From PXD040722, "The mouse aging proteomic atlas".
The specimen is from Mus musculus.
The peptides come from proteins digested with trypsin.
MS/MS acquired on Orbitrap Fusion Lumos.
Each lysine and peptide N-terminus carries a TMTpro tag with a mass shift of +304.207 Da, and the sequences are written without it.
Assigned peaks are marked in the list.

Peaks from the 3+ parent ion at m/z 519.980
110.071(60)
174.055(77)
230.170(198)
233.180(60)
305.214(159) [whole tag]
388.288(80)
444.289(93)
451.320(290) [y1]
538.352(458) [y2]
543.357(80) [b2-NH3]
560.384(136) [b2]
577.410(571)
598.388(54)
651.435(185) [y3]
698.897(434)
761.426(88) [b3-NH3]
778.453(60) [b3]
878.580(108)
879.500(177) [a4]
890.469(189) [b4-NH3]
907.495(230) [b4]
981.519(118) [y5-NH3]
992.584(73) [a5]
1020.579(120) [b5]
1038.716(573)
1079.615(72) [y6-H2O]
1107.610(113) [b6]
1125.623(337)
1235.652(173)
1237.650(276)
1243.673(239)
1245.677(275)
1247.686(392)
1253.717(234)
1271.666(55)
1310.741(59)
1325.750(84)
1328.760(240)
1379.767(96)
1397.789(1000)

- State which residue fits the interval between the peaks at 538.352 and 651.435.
  Peak-to-peak difference 113.083; matches leucine or isoleucine (L/I), residue mass 113.084.

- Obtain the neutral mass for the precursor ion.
  From (m/z − 1.00728) × 3 we get 1556.918 Da.

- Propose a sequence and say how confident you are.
  RVW(diox)ELSK
Certainty: probable, 90%

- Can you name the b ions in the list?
  b2, b3, b4, b5 and b6.

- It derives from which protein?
  Antithrombin-III (Serpinc1, P32261), residues 80 to 86; number of other genes with the same peptide: 1.

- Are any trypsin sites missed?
  1 in total, after R1.

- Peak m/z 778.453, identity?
  Ion b3 is the peak at m/z 778.453: the first 3 residues (RVW), charge 1+.